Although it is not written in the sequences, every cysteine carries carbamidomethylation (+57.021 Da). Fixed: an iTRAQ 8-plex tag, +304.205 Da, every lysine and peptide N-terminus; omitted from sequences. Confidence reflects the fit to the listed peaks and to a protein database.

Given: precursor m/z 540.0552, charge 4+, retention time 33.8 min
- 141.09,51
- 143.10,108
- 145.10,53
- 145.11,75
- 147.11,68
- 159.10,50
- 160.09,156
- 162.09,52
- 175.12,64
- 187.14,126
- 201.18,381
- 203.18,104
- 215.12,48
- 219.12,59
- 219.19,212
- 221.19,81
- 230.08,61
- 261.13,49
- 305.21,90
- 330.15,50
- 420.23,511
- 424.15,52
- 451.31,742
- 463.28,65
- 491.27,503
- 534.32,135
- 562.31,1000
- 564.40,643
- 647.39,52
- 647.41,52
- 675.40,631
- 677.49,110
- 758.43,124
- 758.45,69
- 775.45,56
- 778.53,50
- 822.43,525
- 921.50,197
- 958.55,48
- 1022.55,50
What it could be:
1. DAALM(ox)VTNDGATILK: confident
Formula: C79[13C]14H161N23[15N]2O30S
Theoretical neutral mass: 2156.1972 Da
Precursor mass error: -2.6 ppm
Share of listed intensity explained: 73%
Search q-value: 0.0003
Protein match: T-complex protein 1 subunit beta (Cct2, P80314)
Taxon: Mus musculus
Precursor neutral mass: 2156.192 Da
Order taken from the database: N8-A11
Fragment assignments:
m/z 562.31: b3
m/z 451.31: y1
m/z 564.40: y2
m/z 675.40: b4
m/z 822.43: b5
m/z 420.23: b1
m/z 491.27: b2
m/z 921.50: b6
m/z 534.32: a3
m/z 758.43: b5-64
m/z 677.49: y3
m/z 305.21: tag ion
m/z 463.28: a2
m/z 230.08: internal ND
m/z 1022.55: b7
m/z 778.53: y4
m/z 261.13: internal LM(ox)

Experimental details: The sample was sourced from Mus musculus. Sample conditions: material: cultured fibroblast cells; time: 24 h treatment; medium: DMEM with 10% fetal bovine serum; mixed in run: normal NIH-3T3 and Ras-transformed NIH-3T3 cells treated with vehicle (DMSO), geldanamycin, PU-H71 or pochoxime A. Protein digestion was performed with trypsin. Spectra were acquired on TripleTOF 5600.